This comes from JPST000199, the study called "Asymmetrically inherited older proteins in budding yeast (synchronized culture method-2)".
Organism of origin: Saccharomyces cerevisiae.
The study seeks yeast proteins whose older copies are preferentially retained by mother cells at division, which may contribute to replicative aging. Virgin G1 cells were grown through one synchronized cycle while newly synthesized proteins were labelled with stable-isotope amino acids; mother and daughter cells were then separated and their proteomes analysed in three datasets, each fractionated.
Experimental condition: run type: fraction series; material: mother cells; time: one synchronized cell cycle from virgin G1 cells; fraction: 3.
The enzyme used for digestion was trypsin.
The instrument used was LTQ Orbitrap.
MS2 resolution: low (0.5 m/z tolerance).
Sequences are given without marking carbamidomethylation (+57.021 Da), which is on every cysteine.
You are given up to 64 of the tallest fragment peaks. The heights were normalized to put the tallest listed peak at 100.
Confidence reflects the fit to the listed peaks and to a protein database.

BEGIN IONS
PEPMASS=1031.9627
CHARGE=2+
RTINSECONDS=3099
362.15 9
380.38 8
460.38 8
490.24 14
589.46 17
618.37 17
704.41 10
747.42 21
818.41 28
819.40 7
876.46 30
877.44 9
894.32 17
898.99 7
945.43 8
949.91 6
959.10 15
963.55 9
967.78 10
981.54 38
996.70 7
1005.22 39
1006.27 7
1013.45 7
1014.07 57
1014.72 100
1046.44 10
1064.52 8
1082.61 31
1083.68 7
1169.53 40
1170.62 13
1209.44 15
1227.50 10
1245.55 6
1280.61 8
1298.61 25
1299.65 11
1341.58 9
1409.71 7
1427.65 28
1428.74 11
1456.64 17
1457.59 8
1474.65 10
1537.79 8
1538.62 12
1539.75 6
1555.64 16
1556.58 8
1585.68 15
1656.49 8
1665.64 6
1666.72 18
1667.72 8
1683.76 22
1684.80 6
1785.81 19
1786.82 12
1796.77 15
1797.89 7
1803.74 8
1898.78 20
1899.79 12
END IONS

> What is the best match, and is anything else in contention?
EHIQQEESTYNDEAEIK 99%

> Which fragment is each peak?
m/z 362.15: b3-H2O
m/z 380.38: b3
m/z 460.38: y4
m/z 490.24: b4-H2O
m/z 589.46: y5
m/z 618.37: b5-H2O
m/z 704.41: y6
m/z 747.42: b6-H2O
m/z 818.41: y7
m/z 819.40: y7 13C
m/z 876.46: b7-H2O
m/z 894.32: b7
m/z 898.99: y15++
m/z 963.55: b8-H2O or y8-H2O
m/z 967.78: y16++
m/z 981.54: y8
m/z 1064.52: b9-H2O or y9-H2O
m/z 1082.61: y9
m/z 1083.68: y9 13C
m/z 1169.53: y10
m/z 1170.62: y10 13C
m/z 1227.50: b10-H2O
m/z 1245.55: b10
m/z 1280.61: y11-H2O
m/z 1298.61: y11
m/z 1299.65: y11 13C
m/z 1341.58: b11-H2O
m/z 1409.71: y12-H2O
m/z 1427.65: y12
m/z 1428.74: y12 13C
m/z 1456.64: b12-H2O
m/z 1474.65: b12
m/z 1537.79: y13-H2O
m/z 1538.62: y13-NH3
m/z 1539.75: y13-NH3 13C
m/z 1555.64: y13
m/z 1556.58: y13 13C
m/z 1585.68: b13-H2O
m/z 1665.64: y14-H2O
m/z 1666.72: y14-NH3
m/z 1667.72: y14-NH3 13C
m/z 1683.76: y14
m/z 1684.80: y14 13C
m/z 1785.81: b15-H2O
m/z 1796.77: y15
m/z 1797.89: y15 13C
m/z 1803.74: b15
m/z 1898.78: b16-H2O

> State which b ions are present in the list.
b3, b7, b10, b12 and b15.

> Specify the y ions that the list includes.
y4, y5, y6, y7, y8, y9, y10, y11, y12, y13, y14, y15 and y16.

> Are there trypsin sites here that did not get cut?
Zero missed sites.

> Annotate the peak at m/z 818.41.
m/z 818.41 is labelled y7, which refers to the last 7 residues (NDEAEIK), charge 1+.